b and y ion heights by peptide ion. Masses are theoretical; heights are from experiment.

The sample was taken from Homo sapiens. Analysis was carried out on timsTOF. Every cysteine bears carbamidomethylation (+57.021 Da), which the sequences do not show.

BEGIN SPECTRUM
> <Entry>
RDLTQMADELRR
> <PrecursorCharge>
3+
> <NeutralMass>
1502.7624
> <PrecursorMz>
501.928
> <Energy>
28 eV
> {745.366, 63} = b6+
> {674.338, 44} = y11++
> {665.333, 55} = b11++
> {614.326, 62} = b5+
> {587.282, 40} = b10++
> {573.347, 52} = y4+
> {560.282, 100} = y9++
> {408.705, 86} = b7++
> {385.219, 54} = b3+
> {287.177, 52} = y4++
END SPECTRUM

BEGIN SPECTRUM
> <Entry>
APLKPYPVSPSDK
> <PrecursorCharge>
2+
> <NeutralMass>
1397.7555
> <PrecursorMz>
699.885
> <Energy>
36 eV
> {1117.589, 25} = y10+
> {989.494, 47} = y9+
> {953.545, 26} = b9+
> {892.441, 71} = y8+
> {866.513, 64} = b8+
> {767.445, 61} = b7+
> {729.378, 75} = y7+
> {670.392, 72} = b6+
> {533.257, 57} = y5+
> {507.329, 68} = b5+
> {446.225, 49} = y4+
> {410.276, 100} = b4+
> {282.181, 88} = b3+
END SPECTRUM

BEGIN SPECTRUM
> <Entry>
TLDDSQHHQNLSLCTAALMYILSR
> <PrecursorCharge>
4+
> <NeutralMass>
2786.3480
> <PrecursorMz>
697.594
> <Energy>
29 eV
> {1207.067, 18} = b21++
> {1138.629, 28} = y10+
> {1003.473, 44} = b18++
> {966.544, 46} = y8+
> {946.931, 33} = b17++
> {934.401, 100} = b8+
> {825.370, 25} = b14++
> {782.423, 28} = y6+
> {651.382, 74} = y5+
> {531.734, 80} = b9++
> {488.319, 24} = y4+
> {375.235, 46} = y3+
END SPECTRUM

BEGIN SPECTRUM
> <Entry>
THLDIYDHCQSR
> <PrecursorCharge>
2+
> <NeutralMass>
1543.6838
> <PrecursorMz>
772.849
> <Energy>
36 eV
> {1193.500, 59} = y9+
> {1078.474, 41} = y8+
> {965.389, 61} = y7+
> {743.372, 59} = b6+
> {687.299, 35} = y5+
> {580.309, 75} = b5+
> {550.240, 100} = y4+
> {467.225, 100} = b4+
> {390.210, 85} = y3+
END SPECTRUM

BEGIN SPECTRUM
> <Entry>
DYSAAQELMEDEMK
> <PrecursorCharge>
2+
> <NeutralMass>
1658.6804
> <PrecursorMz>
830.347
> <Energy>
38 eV
> {1382.542, 22} = b12+
> {1381.597, 15} = y12+
> {1294.565, 35} = y11+
> {1223.528, 56} = y10+
> {1152.491, 26} = y9+
> {1138.472, 30} = b10+
> {1024.433, 96} = y8+
> {1009.430, 16} = b9+
> {895.390, 41} = y7+
> {878.389, 64} = b8+
> {782.306, 48} = y6+
> {765.305, 97} = b7+
> {651.265, 40} = y5+
> {636.262, 41} = b6+
> {522.223, 35} = y4+
> {508.204, 100} = b5+
> {437.167, 36} = b4+
> {407.196, 39} = y3+
> {366.130, 73} = b3+
> {279.098, 100} = b2+
END SPECTRUM

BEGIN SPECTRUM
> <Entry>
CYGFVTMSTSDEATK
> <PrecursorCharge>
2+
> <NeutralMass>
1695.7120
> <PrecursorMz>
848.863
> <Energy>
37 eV
> {1373.625, 55} = y13+
> {1169.535, 43} = y11+
> {1070.467, 20} = y10+
> {1047.427, 29} = b9+
> {969.419, 28} = y9+
> {946.380, 75} = b8+
> {859.348, 35} = b7+
> {838.379, 37} = y8+
> {751.347, 54} = y7+
> {728.307, 41} = b6+
> {650.299, 35} = y6+
> {627.260, 26} = b5+
> {563.267, 44} = y5+
> {528.191, 73} = b4+
> {448.240, 56} = y4+
> {381.123, 54} = b3+
> {324.101, 100} = b2+
> {319.198, 34} = y3+
> {248.160, 47} = y2+
END SPECTRUM

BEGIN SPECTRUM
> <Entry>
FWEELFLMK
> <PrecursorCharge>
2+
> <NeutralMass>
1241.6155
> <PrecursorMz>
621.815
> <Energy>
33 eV
> {1096.517, 61} = b8+
> {1095.554, 42} = y8+
> {909.475, 100} = y7+
> {852.393, 25} = b6+
> {780.432, 83} = y6+
> {705.324, 46} = b5+
> {651.390, 69} = y5+
> {592.240, 58} = b4+
> {538.306, 65} = y4+
> {463.198, 38} = b3+
> {391.237, 43} = y3+
> {334.155, 43} = b2+
> {278.153, 25} = y2+
END SPECTRUM

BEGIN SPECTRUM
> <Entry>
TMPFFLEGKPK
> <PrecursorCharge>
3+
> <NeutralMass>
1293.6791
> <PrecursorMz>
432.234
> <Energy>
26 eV
> {965.545, 38} = y8+
> {818.477, 37} = y7+
> {671.409, 82} = y6+
> {558.325, 77} = y5+
> {531.803, 100} = y9++
> {429.282, 50} = y4+
> {372.261, 31} = y3+
> {244.166, 69} = y2+
END SPECTRUM

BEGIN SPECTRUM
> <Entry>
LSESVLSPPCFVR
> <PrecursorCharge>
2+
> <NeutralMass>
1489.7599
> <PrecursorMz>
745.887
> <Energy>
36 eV
> {1217.587, 16} = b11+
> {1161.609, 9} = y10+
> {1074.576, 24} = y9+
> {975.508, 38} = y8+
> {910.488, 19} = b9+
> {862.424, 100} = y7+
> {813.435, 26} = b8+
> {775.392, 97} = y6+
> {716.383, 13} = b7+
> {678.339, 23} = y5+
> {629.350, 20} = b6+
> {581.286, 17} = y4+
> {516.266, 61} = b5+
> {417.198, 25} = b4+
> {274.187, 26} = y2+
END SPECTRUM

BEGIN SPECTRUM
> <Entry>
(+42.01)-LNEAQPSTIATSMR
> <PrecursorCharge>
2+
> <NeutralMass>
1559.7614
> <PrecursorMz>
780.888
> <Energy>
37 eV
> {1386.657, 8} = b13+
> {1291.631, 11} = y12+
> {1162.589, 7} = y11+
> {1091.551, 7} = y10+
> {1067.537, 17} = b10+
> {963.493, 100} = y9+
> {866.440, 13} = y8+
> {782.368, 26} = b7+
> {779.408, 7} = y7+
> {678.360, 8} = y6+
> {598.283, 56} = b5+
> {565.276, 15} = y5+
> {494.239, 20} = y4+
> {470.225, 29} = b4+
> {399.187, 38} = b3+
> {393.191, 19} = y3+
> {306.159, 24} = y2+
> {270.145, 23} = b2+
END SPECTRUM

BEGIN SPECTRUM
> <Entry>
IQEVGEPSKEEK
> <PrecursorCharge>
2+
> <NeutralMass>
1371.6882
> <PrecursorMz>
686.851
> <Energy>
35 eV
> {1259.611, 7} = y11+
> {1226.590, 9} = b11+
> {1131.553, 79} = y10+
> {1097.547, 15} = b10+
> {1002.510, 75} = y9+
> {968.505, 15} = b9+
> {903.442, 73} = y8+
> {846.420, 19} = y7+
> {717.378, 100} = y6+
> {656.325, 18} = b6+
> {620.325, 18} = y5+
> {533.293, 15} = y4+
> {527.282, 22} = b5+
> {470.261, 51} = b4+
> {405.198, 14} = y3+
> {371.193, 68} = b3+
> {276.155, 15} = y2+
> {242.150, 13} = b2+
END SPECTRUM

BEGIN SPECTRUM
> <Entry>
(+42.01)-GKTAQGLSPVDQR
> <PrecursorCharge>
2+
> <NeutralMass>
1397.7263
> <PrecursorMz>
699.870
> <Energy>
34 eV
> {1171.607, 37} = y11+
> {1096.563, 18} = b11+
> {1070.559, 28} = y10+
> {999.522, 36} = y9+
> {871.463, 97} = y8+
> {814.442, 16} = y7+
> {701.358, 100} = y6+
> {698.383, 22} = b7+
> {614.326, 49} = y5+
> {585.299, 31} = b6+
> {528.278, 35} = b5+
> {517.273, 18} = y4+
> {418.204, 34} = y3+
> {400.219, 43} = b4+
> {329.182, 44} = b3+
> {303.178, 41} = y2+
> {228.134, 36} = b2+
END SPECTRUM